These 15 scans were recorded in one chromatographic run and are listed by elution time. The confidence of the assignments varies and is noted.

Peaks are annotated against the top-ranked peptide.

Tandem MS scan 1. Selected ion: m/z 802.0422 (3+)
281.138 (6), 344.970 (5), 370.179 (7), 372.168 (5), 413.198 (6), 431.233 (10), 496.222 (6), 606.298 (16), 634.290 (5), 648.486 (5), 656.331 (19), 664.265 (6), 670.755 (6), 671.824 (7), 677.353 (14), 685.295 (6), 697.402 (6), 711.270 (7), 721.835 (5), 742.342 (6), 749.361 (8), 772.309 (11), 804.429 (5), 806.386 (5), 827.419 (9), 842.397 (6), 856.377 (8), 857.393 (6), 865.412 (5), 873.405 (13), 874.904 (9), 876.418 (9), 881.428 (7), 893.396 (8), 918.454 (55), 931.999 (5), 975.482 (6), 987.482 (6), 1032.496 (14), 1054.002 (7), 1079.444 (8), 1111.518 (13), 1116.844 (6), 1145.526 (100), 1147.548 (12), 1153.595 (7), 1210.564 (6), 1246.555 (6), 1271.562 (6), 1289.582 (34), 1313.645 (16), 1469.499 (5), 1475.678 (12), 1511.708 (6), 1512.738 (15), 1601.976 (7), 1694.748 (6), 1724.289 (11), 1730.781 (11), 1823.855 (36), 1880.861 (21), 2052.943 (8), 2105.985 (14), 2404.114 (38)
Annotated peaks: 431.233 y4, 656.331 y7 +PGA, 842.397 y9 +GE, 1511.708 y16, 1823.855 y20, 1880.861 y21 +G, 2105.985 y23 +PQ, 893.396 b11, 1475.678 b17, 874.904 b20^2 +SGE, 413.198 y9-NH3^2, 1210.564 y13-H2O, 606.298 y13-NH3^2, 1730.781 b20-H2O, 865.412 a11, 2404.114 p
Match: GPSGPQGPSGAP[Oxidation]GP[Oxidation]KGNSGEPGAP[Oxidation]GNK, speculative, 20% / GPSGPQGPSGAP[Oxidation]GP[Oxidation]KGNSGEP[Oxidation]GAPGNK, speculative, 20%
The site of the modification is ambiguous.
Observed mass: 2403.105 Da

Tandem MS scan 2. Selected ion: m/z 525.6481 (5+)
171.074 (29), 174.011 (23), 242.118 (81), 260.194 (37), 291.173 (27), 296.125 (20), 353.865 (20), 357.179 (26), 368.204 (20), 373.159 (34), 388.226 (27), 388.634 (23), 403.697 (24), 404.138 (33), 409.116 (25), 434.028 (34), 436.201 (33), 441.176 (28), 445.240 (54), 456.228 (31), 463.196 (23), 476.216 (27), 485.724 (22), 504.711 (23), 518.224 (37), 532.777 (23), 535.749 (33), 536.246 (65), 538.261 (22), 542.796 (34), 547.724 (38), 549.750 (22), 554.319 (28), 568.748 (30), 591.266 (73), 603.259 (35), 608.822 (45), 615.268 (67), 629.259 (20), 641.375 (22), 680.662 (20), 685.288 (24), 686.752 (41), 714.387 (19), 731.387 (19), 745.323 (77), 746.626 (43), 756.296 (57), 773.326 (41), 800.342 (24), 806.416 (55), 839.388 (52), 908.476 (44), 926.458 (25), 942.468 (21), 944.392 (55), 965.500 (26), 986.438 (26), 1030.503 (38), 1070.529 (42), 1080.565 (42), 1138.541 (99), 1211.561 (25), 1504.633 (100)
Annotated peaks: 388.226 y4, 445.240 y5 +G, 908.476 y10, 965.500 y11 +G, 926.458 y21^2, 629.259 b6, 773.326 b8 +GS, 756.296 b8-NH3, 463.196 b10-H2O^2, 745.323 a8
Match: GDRGENGSP[Oxidation]GAP[Oxidation]GAP[Oxidation]GHPGPP[Oxidation]GPVGPSGK, speculative, 5% / GDRGENGSP[Oxidation]GAP[Oxidation]GAPGHP[Oxidation]GPP[Oxidation]GPVGPSGK, speculative, 5% / GDRGENGSP[Oxidation]GAPGAP[Oxidation]GHP[Oxidation]GPP[Oxidation]GPVGPSGK, speculative, 5% / GDRGENGSPGAP[Oxidation]GAP[Oxidation]GHP[Oxidation]GPP[Oxidation]GPVGPSGK, speculative, 5%
The site of the modification is ambiguous.
Observed mass: 2623.204 Da

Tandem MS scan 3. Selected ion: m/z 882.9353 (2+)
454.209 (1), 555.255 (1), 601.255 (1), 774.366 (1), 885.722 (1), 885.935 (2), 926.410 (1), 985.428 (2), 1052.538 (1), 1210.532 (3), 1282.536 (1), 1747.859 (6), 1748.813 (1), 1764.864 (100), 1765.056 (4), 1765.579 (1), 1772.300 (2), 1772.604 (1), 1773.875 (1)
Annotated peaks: 1052.538 y12, 985.428 b11, 1210.532 b14 +PAG, 454.209 b5-NH3, 1764.864 p
Match: RGSP[Oxidation]GEP[Oxidation]GSAGPAGPP[Oxidation]GLR, speculative, 35%
Observed mass: 1763.856 Da

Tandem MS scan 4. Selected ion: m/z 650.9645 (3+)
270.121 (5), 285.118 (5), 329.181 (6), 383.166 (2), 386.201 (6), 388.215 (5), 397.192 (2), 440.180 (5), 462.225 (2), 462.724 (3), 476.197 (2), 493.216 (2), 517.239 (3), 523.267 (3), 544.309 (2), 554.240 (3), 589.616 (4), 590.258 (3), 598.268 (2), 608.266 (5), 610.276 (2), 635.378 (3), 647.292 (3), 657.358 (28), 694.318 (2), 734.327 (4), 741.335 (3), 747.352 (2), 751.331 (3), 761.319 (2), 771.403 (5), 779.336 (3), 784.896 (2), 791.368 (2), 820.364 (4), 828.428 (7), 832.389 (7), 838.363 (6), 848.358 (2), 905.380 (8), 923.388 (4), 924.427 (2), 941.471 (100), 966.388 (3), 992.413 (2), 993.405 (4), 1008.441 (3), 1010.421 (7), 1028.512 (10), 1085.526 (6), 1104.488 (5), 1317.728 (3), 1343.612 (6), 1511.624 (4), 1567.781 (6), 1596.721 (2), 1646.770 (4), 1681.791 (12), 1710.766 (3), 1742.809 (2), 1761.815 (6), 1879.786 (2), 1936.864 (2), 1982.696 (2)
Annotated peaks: 388.215 y4, 544.309 y6 +GV, 657.358 y7 +P[Oxidation], 329.181 y7^2, 771.403 y8 +N, 386.201 y8^2, 828.428 y9 +G, 941.471 y10 +P[Oxidation], 1028.512 y11 +S, 1085.526 y12 +G, 1343.612 y15 +GNS, 1681.791 y19, 440.180 b5, 608.266 b7 +PA, 779.336 b9 +GN, 923.388 b11 +SG, 1010.421 b12 +S, 462.724 y10-NH3^2, 747.352 y17-H2O^2, 832.389 y19-H2O^2, 1761.815 y20-NH3, 590.258 b7-H2O, 761.319 b9-H2O, 848.358 b10-H2O, 905.380 b11-H2O, 992.413 b12-H2O, 993.405 b12-NH3, 285.118 internal-P[Oxidation]GN
Match: DGPP[Oxidation]GPAGNSGSP[Oxidation]GNP[Oxidation]GVAGP[Oxidation]K, fair, 70%
Observed mass: 1949.872 Da

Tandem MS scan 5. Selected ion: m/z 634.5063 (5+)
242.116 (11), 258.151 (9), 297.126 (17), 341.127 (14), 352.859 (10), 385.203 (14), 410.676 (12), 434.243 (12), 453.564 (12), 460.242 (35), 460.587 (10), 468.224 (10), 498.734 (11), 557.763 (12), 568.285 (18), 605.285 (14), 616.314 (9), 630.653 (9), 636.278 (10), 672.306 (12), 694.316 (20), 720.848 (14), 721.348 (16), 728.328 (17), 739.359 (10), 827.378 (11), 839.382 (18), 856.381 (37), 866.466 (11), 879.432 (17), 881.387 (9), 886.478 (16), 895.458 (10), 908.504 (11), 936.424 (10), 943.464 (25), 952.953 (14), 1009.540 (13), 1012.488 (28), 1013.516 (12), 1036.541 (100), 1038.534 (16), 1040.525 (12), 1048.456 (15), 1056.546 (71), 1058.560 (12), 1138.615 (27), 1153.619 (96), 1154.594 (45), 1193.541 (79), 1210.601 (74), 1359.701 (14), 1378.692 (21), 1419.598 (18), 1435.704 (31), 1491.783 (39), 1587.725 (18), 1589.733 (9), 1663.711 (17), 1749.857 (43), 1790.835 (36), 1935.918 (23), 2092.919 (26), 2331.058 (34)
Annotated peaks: 886.478 y8, 1056.546 y10 +P[Oxidation]G, 352.859 y10^3, 1153.619 y11 +P, 385.203 y11^3, 1210.601 y12 +G, 1378.692 y14 +PA, 460.242 y14^3, 1435.704 y15 +G, 1749.857 y19, 616.314 y20^3 +P, 739.359 y25^3, 242.116 b3 +GAP[Oxidation], 856.381 b10, 1589.733 b19, 1038.534 y10-H2O, 943.464 y21-H2O^2, 936.424 b11-NH3, 1048.456 b12-H2O
Match: GAP[Oxidation]GEKGEGGPP[Oxidation]GAAGPP[Oxidation]GGSGPAGPP[Oxidation]GP[Oxidation]QGVKGER, speculative, 30%
Observed mass: 3167.495 Da

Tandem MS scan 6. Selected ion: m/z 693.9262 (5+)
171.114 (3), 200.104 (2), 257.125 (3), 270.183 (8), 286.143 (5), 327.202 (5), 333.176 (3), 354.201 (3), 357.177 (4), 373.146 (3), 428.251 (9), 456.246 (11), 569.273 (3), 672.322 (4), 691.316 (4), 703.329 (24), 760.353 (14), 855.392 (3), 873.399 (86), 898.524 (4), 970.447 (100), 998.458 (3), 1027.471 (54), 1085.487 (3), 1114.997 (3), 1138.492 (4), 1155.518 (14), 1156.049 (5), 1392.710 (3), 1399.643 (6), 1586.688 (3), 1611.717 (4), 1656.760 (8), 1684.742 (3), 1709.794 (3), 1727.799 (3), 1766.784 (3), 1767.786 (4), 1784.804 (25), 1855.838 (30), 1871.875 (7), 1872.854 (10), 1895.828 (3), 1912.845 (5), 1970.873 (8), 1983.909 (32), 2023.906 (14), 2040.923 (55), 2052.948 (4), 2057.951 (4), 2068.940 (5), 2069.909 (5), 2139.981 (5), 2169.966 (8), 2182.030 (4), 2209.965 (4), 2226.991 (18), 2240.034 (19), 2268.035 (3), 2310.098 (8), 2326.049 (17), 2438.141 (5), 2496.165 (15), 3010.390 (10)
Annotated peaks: 333.176 y3 +EGK, 703.329 y7, 760.353 y8 +G, 873.399 y9 +P[Oxidation], 970.447 y10 +P, 1027.471 y11 +G, 1155.518 y12 +Q, 1611.717 y18, 3010.390 y33, 171.114 b2 +GL, 270.183 b3 +V, 327.202 b4 +G, 456.246 b5 +E, 2240.034 b25, 1156.049 b26^2 +A, 2496.165 b28 +QG, 855.392 y9-H2O, 1138.492 y12-NH3, 569.273 y12-H2O^2, 428.251 a5, 200.104 internal-AQ, 257.125 internal-GAQ, 286.143 internal-VGE
Match: GLVGEP[Oxidation]GP[Oxidation]AGSKGETGNKGEP[Oxidation]GSAGAQGPP[Oxidation]GPSGEEGK, speculative, 30%
Observed mass: 3464.595 Da

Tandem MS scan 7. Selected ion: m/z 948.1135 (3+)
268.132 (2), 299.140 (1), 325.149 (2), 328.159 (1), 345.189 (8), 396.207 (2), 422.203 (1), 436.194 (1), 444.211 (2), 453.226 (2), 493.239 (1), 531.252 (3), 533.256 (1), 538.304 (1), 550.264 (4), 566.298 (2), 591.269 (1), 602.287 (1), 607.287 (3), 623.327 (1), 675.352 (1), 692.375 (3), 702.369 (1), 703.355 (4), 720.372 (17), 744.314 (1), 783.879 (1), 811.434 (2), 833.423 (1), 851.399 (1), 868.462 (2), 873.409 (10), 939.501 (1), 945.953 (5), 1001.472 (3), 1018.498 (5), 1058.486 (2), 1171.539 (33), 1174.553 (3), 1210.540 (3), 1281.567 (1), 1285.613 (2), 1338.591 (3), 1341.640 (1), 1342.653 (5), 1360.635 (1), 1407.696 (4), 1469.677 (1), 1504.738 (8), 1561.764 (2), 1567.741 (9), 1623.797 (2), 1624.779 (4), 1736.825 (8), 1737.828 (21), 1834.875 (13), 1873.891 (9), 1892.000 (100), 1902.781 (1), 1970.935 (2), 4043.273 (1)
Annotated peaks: 811.434 y8, 868.462 y9 +G, 939.501 y10 +A, 1407.696 y16, 1504.738 y17 +P, 1561.764 y18 +G, 1873.891 y22, 299.140 b4, 1210.540 b14, 1281.567 b15 +A, 1338.591 b16 +G
Match: GAP[Oxidation]GEKGEGGP[Oxidation]P[Oxidation]GAAGPP[Oxidation]GGSGPAGP[Oxidation]P[Oxidation]GPQGVK, speculative, 15% / GAP[Oxidation]GEKGEGGP[Oxidation]P[Oxidation]GAAGPP[Oxidation]GGSGPAGPP[Oxidation]GP[Oxidation]QGVK, speculative, 15%
The site of the modification is ambiguous.
Observed mass: 2841.319 Da

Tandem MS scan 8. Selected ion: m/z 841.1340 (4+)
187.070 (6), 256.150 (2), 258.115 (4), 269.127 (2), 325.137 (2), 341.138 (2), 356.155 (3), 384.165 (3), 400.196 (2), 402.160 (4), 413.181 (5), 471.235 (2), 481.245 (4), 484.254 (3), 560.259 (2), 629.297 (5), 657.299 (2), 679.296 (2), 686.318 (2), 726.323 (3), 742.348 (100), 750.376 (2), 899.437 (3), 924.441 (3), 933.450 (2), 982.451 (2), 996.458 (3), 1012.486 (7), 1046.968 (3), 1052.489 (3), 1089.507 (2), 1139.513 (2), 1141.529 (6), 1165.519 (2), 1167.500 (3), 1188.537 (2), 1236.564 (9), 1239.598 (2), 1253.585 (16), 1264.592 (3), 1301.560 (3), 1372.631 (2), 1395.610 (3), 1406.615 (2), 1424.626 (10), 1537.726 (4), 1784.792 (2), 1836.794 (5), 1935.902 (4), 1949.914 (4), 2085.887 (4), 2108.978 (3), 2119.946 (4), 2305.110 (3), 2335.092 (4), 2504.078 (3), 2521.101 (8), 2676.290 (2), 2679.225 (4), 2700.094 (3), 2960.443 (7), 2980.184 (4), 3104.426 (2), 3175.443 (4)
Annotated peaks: 629.297 y6, 742.348 y7 +P[Oxidation], 1012.486 y10 +NGV, 1253.585 y13 +P[Oxidation]GA, 3104.426 y33, 3175.443 y34 +A, 187.070 b2 +GE, 402.160 b5 +AGS, 2521.101 b28, 1395.610 b31^2 +VP[Oxidation]G, 1236.564 y13-NH3, 982.451 y21-NH3^2, 2504.078 b28-NH3, 356.155 internal-P[Oxidation]GAN
Match: GEAGSP[Oxidation]GIP[Oxidation]GPKGEDGKDGSPGEP[Oxidation]GANGVP[Oxidation]GNPGER, speculative, 10% / GEAGSP[Oxidation]GIPGPKGEDGKDGSP[Oxidation]GEP[Oxidation]GANGVP[Oxidation]GNPGER, speculative, 10% / GEAGSPGIP[Oxidation]GPKGEDGKDGSP[Oxidation]GEP[Oxidation]GANGVP[Oxidation]GNPGER, speculative, 10%
The site of the modification is ambiguous.
Observed mass: 3360.507 Da

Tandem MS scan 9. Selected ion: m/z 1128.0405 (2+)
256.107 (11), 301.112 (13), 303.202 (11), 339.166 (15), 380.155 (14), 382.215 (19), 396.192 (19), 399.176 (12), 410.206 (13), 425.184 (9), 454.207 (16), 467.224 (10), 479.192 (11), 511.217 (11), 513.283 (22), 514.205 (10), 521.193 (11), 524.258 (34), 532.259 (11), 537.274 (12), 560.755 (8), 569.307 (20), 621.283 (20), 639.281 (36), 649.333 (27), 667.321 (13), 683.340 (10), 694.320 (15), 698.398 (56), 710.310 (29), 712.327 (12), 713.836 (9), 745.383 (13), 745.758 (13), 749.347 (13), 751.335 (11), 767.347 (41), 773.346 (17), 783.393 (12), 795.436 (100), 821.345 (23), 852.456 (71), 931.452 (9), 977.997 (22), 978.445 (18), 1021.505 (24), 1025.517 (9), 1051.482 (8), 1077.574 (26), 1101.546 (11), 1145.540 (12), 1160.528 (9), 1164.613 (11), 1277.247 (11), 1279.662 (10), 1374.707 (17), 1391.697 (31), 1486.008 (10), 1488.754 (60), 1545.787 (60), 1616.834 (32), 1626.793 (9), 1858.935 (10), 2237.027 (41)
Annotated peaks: 303.202 y3 +GVK, 795.436 y8, 852.456 y9 +G, 1077.574 y12 +GPA, 1164.613 y13 +S, 1391.697 y16 +P[Oxidation]GG, 1488.754 y17 +P, 1545.787 y18 +G, 1616.834 y19 +A, 977.997 y23^2, 301.112 b4, 511.217 b6 +PP[Oxidation], 639.281 b8 +GA, 710.310 b9 +A, 767.347 b10 +G, 380.155 b5-H2O, 339.166 internal-PP[Oxidation]GA, 396.192 internal-P[Oxidation]GPQ, 410.206 internal-PP[Oxidation]GAA, 467.224 internal-PP[Oxidation]GAAG
Match: GEGGPP[Oxidation]GAAGPP[Oxidation]GGSGPAGPP[Oxidation]GPQGVK, speculative, 35%
Observed mass: 2254.066 Da

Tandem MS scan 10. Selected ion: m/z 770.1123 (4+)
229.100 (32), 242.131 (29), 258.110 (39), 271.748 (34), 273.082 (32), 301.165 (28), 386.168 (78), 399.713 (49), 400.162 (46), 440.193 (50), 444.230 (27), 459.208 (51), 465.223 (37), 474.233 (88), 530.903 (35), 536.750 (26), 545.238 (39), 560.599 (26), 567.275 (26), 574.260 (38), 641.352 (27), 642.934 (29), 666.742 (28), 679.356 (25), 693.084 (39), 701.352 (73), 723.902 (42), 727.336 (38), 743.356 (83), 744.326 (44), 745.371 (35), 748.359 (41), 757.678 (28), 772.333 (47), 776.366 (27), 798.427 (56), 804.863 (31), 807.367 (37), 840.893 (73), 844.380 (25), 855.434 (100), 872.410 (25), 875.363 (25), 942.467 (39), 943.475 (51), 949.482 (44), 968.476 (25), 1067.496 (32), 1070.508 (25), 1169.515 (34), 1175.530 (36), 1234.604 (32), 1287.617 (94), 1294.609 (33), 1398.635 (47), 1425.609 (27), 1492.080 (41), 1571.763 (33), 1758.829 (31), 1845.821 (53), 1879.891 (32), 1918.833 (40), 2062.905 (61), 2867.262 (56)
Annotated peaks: 474.233 y4, 701.352 y7 +GGL, 399.713 y8^2 +P, 855.434 y9 +G, 942.467 y10 +S, 1070.508 y12 +GA, 1398.635 y16, 258.110 b3 +GP[Oxidation]S, 386.168 b5 +GA, 1067.496 b12, 776.366 b18^2, 804.863 b19^2 +G, 968.476 y23-H2O^2, 1918.833 b23-H2O
Match: GP[Oxidation]SGAP[Oxidation]GPDGNKGEAGAVGAP[Oxidation]GSAGASGPGGLP[Oxidation]GER, speculative, 30%
Observed mass: 3076.420 Da

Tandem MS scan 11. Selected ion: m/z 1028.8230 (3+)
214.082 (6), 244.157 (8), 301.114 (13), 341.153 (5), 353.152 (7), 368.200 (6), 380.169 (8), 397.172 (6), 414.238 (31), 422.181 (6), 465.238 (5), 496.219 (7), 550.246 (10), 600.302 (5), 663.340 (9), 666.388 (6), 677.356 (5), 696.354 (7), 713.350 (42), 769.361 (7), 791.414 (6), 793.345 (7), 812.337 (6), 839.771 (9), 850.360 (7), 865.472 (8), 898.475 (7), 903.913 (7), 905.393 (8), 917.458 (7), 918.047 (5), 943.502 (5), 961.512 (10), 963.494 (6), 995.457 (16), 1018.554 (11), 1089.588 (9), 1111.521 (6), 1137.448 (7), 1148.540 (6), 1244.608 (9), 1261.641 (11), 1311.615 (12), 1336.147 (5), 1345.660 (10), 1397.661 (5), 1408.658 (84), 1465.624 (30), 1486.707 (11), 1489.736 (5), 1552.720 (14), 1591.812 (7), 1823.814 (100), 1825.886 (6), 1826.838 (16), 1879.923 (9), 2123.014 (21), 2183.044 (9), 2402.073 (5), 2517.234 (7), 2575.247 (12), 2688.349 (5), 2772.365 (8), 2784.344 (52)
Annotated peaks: 414.238 y4, 600.302 y6 +GE, 713.350 y7 +P[Oxidation], 898.475 y9 +GK, 1311.615 y13, 1408.658 y14 +P, 1552.720 y16 +SG, 1823.814 y19 +P[Oxidation]GT, 2517.234 y26, 2784.344 y29 +PP[Oxidation]G, 301.114 b4, 793.345 b9, 850.360 b10 +G, 1148.540 b13 +LQG, 1261.641 b14 +I, 903.913 y19-NH3^2, 1244.608 b14-NH3, 397.172 internal-PP[Oxidation]GE
Match: GDAGPP[Oxidation]GPQGLQGIP[Oxidation]GTSGPP[Oxidation]GENGKP[Oxidation]GEP[Oxidation]GPK, speculative, 25% / GDAGP[Oxidation]PGPQGLQGIP[Oxidation]GTSGPP[Oxidation]GENGKP[Oxidation]GEP[Oxidation]GPK, speculative, 10%
The site of the modification is ambiguous.
Observed mass: 3083.447 Da

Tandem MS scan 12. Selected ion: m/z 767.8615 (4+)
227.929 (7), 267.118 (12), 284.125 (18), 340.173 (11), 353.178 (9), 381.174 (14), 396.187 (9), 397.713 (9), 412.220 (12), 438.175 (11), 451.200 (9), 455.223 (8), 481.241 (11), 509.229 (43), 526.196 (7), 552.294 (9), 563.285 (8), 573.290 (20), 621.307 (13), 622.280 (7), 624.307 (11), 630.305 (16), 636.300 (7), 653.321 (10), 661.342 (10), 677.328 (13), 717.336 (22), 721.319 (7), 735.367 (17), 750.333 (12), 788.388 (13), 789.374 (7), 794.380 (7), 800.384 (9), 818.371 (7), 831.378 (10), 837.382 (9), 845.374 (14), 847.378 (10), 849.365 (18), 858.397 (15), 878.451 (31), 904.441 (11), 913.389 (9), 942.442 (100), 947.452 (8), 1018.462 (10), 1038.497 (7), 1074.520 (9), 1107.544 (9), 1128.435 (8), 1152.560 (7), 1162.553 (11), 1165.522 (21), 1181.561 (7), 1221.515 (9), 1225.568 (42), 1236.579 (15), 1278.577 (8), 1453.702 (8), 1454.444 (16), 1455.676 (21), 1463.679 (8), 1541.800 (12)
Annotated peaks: 573.290 y5, 630.305 y6 +G, 717.336 y7 +S, 942.442 y10 +PGA, 1225.568 y13 +PGE, 1074.520 b12, 1463.679 b16, 794.380 y17-H2O^2, 661.342 b8-H2O, 284.125 internal-PGE, 396.187 internal-P[Oxidation]GPQ
Match: GLP[Oxidation]GPP[Oxidation]GAP[Oxidation]GPQGFQGPPGEPGEPGASGP[Oxidation]MGPR, speculative, 20% / GLP[Oxidation]GP[Oxidation]P[Oxidation]GAPGPQGFQGPPGEPGEPGASGP[Oxidation]MGPR, speculative, 10%
The site of the modification is ambiguous.
Observed mass: 3067.417 Da

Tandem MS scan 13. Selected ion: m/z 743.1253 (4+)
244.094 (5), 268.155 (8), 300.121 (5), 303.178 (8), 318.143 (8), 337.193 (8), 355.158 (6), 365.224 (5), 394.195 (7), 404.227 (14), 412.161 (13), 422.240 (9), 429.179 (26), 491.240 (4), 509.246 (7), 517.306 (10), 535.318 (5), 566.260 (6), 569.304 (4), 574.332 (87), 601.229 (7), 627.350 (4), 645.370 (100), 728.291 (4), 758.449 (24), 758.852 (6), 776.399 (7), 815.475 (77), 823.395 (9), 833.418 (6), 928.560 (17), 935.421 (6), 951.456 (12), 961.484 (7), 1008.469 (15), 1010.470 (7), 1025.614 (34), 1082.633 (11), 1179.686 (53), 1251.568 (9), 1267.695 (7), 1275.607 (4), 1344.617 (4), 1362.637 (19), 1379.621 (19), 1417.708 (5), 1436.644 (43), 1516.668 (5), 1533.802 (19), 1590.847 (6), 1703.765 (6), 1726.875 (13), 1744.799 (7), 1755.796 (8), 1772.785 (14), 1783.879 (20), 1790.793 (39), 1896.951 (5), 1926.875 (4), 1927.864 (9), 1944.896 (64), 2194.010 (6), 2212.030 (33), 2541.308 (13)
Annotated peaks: 303.178 y3 +GAR, 404.227 y4 +T, 517.306 y5 +L, 574.332 y6 +G, 645.370 y7 +A, 758.449 y8 +I, 815.475 y9 +G, 928.560 y10 +L, 1025.614 y11 +P, 1082.633 y12 +G, 1179.686 y13 +P, 2541.308 y28, 244.094 b3 +GDA, 429.179 b5 +GQ, 728.291 b8 +P[Oxidation]GE, 1251.568 b14, 1379.621 b15 +Q, 1436.644 b16 +G, 1703.765 b19 +PP[Oxidation]G, 1790.793 b20 +S, 2212.030 b25, 1516.668 b17-NH3, 1772.785 b20-H2O, 935.421 b21-H2O^2, 1926.875 b22-H2O, 1927.864 b22-NH3, 2194.010 b25-H2O, 300.121 internal-P[Oxidation]GE, 422.240 internal-PGPLG
Match: GDAGQP[Oxidation]GEKGPP[Oxidation]GAQGPP[Oxidation]GSPGPLGIAGLTGAR, fair, 65%
Observed mass: 2968.472 Da

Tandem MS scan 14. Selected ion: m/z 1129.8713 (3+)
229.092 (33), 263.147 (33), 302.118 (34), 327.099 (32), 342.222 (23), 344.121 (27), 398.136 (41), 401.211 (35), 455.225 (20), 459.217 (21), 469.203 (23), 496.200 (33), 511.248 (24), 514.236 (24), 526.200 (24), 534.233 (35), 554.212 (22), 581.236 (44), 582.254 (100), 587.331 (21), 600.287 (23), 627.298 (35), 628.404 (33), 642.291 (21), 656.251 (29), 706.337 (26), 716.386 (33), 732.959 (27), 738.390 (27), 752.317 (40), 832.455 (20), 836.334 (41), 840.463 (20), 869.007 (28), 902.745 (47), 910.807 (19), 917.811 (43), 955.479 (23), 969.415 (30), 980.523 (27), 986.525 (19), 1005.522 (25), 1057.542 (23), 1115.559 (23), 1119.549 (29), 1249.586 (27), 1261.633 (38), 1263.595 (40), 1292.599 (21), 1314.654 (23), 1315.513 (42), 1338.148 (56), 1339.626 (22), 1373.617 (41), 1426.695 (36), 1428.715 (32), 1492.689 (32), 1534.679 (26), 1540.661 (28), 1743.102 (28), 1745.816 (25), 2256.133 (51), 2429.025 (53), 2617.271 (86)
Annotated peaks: nothing assigned
Match: none found
Observed mass: 3386.592 Da

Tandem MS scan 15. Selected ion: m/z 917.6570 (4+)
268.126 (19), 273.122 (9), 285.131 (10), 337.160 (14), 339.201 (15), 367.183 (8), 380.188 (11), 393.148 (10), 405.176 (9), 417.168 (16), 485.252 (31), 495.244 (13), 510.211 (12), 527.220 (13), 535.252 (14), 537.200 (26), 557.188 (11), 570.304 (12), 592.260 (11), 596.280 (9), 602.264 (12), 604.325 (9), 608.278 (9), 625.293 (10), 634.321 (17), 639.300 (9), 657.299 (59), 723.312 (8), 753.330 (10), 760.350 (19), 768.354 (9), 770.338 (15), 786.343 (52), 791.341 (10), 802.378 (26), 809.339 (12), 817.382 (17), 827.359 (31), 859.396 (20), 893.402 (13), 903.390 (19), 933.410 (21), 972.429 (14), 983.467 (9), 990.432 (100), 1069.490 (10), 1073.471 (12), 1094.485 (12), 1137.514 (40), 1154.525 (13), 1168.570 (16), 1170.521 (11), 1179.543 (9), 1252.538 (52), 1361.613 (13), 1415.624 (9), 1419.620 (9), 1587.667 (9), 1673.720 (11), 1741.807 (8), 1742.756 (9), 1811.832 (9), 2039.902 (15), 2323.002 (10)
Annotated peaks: 485.252 y3 +FYR, 657.299 y5 +GD, 786.343 y6 +E, 933.410 y7 +F, 990.432 y8 +G, 1137.514 y9 +F, 1252.538 y10 +D, 1673.720 y15, 2039.902 y19, 273.122 b3 +GSQ, 417.168 b5 +GS, 602.264 b7 +QG, 770.338 b9 +PA, 827.359 b10 +G, 1094.485 b13 +PP[Oxidation]G, 1361.613 b16 +PP[Oxidation]G, 639.300 y5-H2O, 972.429 y8-H2O, 527.220 b6-H2O, 753.330 b9-NH3, 809.339 b10-H2O, 535.252 internal-PP[Oxidation]GPP[Oxidation]G
Match: GSQGSQGPAGPP[Oxidation]GPP[Oxidation]GPP[Oxidation]GPP[Oxidation]GVSGGGYDFGFEGDFYR, speculative, 25%
Observed mass: 3666.599 Da

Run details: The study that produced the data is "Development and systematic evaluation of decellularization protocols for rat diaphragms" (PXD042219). The biological material was derived from Rattus norvegicus. The sample was digested using trypsin. Note that the instrument was impact II.